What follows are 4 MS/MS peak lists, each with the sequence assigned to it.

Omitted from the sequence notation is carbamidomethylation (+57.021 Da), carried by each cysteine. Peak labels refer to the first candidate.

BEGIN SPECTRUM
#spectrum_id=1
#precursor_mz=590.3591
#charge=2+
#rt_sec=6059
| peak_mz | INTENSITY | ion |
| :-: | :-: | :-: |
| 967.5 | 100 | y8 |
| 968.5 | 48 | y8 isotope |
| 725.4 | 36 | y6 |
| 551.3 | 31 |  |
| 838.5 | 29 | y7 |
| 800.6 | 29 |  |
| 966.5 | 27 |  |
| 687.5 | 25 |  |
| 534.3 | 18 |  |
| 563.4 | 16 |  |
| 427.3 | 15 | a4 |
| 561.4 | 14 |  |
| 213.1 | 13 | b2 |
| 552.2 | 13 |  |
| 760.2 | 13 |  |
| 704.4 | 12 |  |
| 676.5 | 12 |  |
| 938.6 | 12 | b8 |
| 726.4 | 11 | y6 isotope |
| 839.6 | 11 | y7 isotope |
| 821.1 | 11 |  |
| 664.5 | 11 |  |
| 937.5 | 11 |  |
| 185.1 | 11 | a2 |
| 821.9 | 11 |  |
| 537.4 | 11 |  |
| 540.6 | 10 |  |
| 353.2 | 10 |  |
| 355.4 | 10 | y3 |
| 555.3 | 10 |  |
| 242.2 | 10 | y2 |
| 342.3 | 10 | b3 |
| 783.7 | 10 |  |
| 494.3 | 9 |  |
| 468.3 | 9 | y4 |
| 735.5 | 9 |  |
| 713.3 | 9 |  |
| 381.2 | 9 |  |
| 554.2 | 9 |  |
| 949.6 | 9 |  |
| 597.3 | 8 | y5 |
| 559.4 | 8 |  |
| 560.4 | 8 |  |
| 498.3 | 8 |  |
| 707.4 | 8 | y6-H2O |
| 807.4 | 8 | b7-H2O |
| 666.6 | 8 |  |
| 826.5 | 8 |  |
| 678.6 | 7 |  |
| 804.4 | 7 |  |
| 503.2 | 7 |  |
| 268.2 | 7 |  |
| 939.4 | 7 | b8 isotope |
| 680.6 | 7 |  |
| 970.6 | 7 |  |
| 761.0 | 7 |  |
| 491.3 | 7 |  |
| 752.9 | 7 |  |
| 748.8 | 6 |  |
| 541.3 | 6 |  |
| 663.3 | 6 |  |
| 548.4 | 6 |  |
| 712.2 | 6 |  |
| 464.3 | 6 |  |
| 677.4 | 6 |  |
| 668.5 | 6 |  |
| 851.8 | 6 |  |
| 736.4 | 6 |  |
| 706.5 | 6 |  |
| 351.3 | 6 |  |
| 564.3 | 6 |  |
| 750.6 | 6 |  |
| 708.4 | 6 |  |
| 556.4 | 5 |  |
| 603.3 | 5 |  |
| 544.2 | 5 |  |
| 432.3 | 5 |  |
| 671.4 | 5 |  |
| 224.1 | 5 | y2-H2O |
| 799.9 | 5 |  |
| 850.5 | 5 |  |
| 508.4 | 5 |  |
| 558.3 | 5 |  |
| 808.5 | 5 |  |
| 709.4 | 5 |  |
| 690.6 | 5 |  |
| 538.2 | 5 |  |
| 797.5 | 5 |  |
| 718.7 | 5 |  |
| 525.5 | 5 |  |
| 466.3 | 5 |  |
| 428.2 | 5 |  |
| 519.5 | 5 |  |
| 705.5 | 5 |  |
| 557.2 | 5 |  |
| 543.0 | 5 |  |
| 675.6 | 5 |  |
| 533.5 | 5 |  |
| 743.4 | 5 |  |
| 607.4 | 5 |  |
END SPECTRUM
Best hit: VIELQEIISK[Label:13C(6)15N(2)]
Probability correct: 0.99
Mods: a heavy SILAC label on K10; Bond coverage: 7 of 9; Stretches of unproven order: V1-I2, S9-K10

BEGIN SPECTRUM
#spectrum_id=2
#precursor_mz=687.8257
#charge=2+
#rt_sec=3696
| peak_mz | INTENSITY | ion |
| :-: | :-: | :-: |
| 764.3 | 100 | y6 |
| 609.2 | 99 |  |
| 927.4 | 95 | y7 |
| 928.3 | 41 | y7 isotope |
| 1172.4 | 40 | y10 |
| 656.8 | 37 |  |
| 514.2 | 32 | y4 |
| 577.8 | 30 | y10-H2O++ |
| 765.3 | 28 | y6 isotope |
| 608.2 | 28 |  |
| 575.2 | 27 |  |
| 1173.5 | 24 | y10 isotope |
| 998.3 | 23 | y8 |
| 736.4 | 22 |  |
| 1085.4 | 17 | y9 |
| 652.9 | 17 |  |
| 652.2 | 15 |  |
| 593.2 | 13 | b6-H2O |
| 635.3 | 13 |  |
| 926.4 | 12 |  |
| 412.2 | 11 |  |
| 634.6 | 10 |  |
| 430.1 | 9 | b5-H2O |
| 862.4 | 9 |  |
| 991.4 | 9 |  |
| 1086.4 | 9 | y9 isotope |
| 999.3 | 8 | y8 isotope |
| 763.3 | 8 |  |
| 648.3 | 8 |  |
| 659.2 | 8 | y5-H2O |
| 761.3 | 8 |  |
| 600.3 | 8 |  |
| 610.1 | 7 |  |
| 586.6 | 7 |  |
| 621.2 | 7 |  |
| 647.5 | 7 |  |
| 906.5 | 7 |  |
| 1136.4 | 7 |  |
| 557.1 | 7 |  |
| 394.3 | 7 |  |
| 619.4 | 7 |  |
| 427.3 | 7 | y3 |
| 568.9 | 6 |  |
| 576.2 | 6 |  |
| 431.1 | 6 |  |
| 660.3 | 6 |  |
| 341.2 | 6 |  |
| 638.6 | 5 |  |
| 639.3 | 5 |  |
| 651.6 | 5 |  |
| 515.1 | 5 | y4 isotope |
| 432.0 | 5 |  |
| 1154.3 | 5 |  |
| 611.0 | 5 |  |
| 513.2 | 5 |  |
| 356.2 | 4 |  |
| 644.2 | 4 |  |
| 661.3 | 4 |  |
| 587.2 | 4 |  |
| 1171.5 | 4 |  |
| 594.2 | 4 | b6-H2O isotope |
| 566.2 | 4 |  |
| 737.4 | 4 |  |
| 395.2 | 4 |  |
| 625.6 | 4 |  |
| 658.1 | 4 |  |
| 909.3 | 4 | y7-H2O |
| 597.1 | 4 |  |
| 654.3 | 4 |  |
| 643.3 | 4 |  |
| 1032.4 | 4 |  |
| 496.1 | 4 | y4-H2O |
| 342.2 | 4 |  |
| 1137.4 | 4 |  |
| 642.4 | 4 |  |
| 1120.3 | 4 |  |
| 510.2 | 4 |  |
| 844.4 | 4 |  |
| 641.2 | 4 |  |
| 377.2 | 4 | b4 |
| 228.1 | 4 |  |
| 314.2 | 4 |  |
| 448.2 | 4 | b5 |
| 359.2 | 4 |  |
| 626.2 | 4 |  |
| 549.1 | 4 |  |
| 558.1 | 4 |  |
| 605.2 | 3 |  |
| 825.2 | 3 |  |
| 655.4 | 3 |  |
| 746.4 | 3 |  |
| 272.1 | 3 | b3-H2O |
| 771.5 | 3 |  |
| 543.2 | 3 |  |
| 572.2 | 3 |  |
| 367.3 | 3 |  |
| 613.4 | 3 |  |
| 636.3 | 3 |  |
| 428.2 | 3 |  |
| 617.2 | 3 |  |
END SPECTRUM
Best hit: TTSSAYSYSLER[Label:13C(6)15N(4)]
Probability correct: 0.99
Mods: a heavy SILAC label on R12; Bond coverage: 7 of 11; Stretches of unproven order: S7-Y8, L10-R12

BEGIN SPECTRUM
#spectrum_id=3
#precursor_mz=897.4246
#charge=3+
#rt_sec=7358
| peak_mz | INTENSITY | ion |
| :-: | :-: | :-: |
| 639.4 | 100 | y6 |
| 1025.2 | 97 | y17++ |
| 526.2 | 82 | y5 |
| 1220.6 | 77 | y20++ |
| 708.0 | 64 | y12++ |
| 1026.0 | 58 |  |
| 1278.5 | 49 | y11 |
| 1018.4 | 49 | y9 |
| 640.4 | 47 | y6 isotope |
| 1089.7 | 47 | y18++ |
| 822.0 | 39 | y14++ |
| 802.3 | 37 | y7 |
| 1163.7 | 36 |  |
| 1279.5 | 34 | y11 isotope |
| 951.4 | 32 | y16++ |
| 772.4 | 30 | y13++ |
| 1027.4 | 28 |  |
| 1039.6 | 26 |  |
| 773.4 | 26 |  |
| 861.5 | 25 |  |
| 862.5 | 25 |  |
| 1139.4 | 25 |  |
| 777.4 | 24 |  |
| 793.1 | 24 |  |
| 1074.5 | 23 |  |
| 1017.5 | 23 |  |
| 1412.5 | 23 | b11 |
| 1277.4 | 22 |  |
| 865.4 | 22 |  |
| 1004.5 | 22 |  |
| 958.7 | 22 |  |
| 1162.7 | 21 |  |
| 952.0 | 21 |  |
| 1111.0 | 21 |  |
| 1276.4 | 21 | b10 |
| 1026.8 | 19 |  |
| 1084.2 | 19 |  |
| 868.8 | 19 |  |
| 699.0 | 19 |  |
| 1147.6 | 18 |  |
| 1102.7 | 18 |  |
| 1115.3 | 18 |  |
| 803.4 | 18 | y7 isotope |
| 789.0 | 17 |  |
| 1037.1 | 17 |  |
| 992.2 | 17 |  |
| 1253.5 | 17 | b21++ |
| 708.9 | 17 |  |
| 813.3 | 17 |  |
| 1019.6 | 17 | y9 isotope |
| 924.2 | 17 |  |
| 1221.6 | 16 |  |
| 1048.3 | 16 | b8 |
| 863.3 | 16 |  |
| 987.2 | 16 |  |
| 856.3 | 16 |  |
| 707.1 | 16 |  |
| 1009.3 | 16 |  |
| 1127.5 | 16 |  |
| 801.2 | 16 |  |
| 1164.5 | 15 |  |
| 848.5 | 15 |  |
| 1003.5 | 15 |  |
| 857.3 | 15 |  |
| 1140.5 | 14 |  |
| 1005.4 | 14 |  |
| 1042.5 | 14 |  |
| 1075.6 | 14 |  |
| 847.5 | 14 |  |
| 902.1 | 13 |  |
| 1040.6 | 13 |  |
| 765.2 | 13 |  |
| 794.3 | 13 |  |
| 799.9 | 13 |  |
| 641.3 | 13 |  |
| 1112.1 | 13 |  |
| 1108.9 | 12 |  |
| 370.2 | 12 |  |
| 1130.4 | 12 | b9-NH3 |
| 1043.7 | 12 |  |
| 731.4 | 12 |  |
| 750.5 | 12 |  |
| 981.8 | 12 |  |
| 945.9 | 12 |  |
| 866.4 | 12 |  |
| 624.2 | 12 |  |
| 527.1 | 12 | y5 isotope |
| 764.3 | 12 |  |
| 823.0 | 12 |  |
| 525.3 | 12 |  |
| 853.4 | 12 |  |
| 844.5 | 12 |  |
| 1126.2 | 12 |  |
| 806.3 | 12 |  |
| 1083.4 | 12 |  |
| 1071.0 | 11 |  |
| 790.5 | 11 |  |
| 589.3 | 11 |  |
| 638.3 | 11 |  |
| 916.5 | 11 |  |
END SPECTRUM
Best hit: SYDFEFMQVEK[Label:13C(6)15N(2)]PYESYIGANVR[Label:13C(6)15N(4)]
Probability correct: 0.99
Mods: a heavy SILAC label on K11 and a heavy SILAC label on R22; Bond coverage: 13 of 21; Stretches of unproven order: S1-Y2, D3-F4, M7-Q8, P12-Y13, E14-S15, G18-V21

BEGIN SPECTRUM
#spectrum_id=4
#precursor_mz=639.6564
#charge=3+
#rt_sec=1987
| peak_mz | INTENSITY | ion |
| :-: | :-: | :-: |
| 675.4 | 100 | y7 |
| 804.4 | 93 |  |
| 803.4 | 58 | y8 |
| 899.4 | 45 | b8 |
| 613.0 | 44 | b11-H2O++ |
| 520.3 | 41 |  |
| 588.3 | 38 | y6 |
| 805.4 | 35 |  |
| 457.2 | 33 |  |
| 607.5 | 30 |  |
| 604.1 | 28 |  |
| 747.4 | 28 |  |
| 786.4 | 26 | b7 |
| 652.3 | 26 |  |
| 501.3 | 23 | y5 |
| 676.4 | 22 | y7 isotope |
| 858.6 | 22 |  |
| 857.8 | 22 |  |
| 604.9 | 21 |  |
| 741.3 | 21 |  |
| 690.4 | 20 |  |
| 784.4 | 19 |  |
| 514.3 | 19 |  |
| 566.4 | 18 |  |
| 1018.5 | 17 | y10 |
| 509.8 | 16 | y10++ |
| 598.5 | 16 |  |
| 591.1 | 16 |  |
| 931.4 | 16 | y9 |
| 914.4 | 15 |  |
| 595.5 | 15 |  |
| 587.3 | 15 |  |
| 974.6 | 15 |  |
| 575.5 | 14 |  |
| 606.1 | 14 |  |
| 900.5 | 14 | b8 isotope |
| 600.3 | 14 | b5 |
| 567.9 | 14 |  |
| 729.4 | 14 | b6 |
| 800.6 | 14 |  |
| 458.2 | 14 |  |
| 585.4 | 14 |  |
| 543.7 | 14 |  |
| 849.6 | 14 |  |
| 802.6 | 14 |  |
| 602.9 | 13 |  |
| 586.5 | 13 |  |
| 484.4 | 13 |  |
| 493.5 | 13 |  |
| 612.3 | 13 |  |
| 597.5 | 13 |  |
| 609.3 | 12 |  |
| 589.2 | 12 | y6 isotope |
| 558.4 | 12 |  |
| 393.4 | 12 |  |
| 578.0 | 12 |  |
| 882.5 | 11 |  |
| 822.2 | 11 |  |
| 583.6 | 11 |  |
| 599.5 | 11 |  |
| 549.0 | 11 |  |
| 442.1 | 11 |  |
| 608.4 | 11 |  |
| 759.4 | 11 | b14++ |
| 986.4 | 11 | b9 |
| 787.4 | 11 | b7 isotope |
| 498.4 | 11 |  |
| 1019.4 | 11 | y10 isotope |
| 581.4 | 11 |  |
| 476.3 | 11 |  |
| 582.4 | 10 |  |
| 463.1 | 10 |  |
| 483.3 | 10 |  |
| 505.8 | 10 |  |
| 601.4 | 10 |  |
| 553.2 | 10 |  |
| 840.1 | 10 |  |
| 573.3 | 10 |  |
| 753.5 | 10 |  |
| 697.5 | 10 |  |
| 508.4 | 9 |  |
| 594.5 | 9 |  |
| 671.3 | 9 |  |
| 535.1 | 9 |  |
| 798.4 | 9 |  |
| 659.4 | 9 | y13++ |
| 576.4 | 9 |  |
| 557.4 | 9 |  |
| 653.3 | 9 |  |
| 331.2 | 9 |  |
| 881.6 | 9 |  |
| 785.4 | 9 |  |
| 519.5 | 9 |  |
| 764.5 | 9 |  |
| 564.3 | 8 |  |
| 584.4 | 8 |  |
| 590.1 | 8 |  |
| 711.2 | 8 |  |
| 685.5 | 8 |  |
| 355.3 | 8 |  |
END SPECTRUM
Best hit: TTNK[Label:13C(6)15N(2)]FEGLSQQSSTSSAK[Label:13C(6)15N(2)]
Probability correct: 0.99
Mods: a heavy SILAC label on K4 and a heavy SILAC label on K18; Bond coverage: 10 of 17; Stretches of unproven order: T1-F5, S15-K18

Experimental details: The sample material stems from Homo sapiens. The sample: strain: RPE-1; material: cell lysate; extract: GFP nanotrap immunoprecipitation; silac channels: GFP (light), GFP-SNX3 (medium), GFP-SNX12 (heavy). Protein digestion was performed with trypsin. Data were collected with CID fragmentation on LTQ Orbitrap Velos. MS2 resolution: low (0.5 m/z tolerance).